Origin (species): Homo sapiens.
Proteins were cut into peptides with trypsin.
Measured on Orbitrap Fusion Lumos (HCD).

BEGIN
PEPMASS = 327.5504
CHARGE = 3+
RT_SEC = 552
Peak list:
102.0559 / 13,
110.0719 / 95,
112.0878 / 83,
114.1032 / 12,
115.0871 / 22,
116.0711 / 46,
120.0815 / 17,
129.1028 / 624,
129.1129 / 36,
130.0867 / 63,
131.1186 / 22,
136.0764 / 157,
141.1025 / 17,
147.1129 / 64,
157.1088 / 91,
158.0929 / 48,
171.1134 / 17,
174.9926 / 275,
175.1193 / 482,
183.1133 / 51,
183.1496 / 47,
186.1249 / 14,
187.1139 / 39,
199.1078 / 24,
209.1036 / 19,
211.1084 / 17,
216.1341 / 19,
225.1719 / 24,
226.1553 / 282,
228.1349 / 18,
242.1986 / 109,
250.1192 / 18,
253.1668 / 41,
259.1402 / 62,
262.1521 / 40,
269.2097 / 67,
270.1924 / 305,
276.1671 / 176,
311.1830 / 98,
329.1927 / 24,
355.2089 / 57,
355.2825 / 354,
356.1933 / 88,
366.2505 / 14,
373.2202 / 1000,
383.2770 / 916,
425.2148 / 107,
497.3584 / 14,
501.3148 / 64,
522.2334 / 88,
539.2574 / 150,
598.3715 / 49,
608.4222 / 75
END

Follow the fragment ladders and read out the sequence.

Precursor m/z = 327.5504, charge = 3+, neutral mass = 979.629 Da.

y series, C-terminal residue first, counted from water plus a proton (19.018):
y1 175.1193: +156.1015 = R
y2 276.1671: +101.0478 = T
y3 373.2202: +97.0531 = P
y4 501.3148: +128.0946 = K
y5 598.3715: +97.0567 = P
Delta (MH+ - last y): 382.27 = a gap of unknown composition

b ladder as read from the N-terminus, with a proton (1.007) as the base:
b2 270.1924: +269.1851 = a gap consistent with L/I + R
b3 383.2770: +113.0846 = L/I
b5 608.4222: +225.1452 = a gap consistent with K + P
Taking water and the last b ion from MH+ leaves 354.20 = a gap of unknown composition

Combined: [gap 269.1851]LPKPTR. These steps give only the mass of each gap. Mass does not tell L from I, so L stands for either.

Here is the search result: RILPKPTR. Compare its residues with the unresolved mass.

269.1851: RI, 269.185 by calculation
Peptide mass: 979.629 Da (calculated).

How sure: 99%
Annotated peaks: 112.09 = R-NH3 immonium, 129.11 = a1, 157.11 = y1-H2O, 158.09 = y1-NH3, 171.11 = PT-CO internal, 175.12 = y1, 187.11 = y3++, 199.11 = PT internal, 226.16 = PK internal, 242.20 = a2, 253.17 = b2-NH3, 259.14 = y2-NH3, 270.19 = b2, 276.17 = y2, 355.21 = y3-H2O, 355.28 = a3, 356.19 = y3-NH3, 366.25 = b3-NH3, 373.22 = y3, 383.28 = b3, 501.31 = y4, 598.37 = y5, 608.42 = b5